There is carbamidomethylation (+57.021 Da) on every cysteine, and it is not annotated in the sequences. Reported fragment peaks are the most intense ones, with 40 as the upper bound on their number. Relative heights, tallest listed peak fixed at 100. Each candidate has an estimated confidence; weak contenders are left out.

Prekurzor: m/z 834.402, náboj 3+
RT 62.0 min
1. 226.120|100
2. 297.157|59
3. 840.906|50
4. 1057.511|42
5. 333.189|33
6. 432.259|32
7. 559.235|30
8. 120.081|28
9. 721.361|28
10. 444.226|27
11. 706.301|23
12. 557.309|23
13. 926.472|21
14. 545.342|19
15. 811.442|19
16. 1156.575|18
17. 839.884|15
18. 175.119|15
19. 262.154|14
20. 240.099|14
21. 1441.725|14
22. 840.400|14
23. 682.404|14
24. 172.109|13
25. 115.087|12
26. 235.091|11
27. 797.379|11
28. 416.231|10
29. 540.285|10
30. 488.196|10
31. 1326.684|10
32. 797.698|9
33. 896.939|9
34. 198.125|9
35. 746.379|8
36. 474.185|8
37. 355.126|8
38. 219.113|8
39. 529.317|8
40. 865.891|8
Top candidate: (ac)-FPQAFLPGCDGLVMDEHLVASR (near certain, 99%)
Mods: acetylation on the N-terminus
Calculated mass: 2500.1879 Da
Bonds covered: 13 of 21
Measured neutral mass: 2500.184 Da
Marked peaks: int. PQA (297.157); y9 (1057.511); y3 (333.189); y4 (432.259); Imm-F (120.081); y13++ (721.361); int. PQAF (444.226); int. PQAFL (557.309); y8 (926.472); y5 (545.342); y7 (811.442); y10 (1156.575); y1 (175.119); y2 (262.154); y13 (1441.725); y6 (682.404); y12 (1326.684); b6 (746.379)

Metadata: Taxon: Homo sapiens. Which fragmentation method? HCD.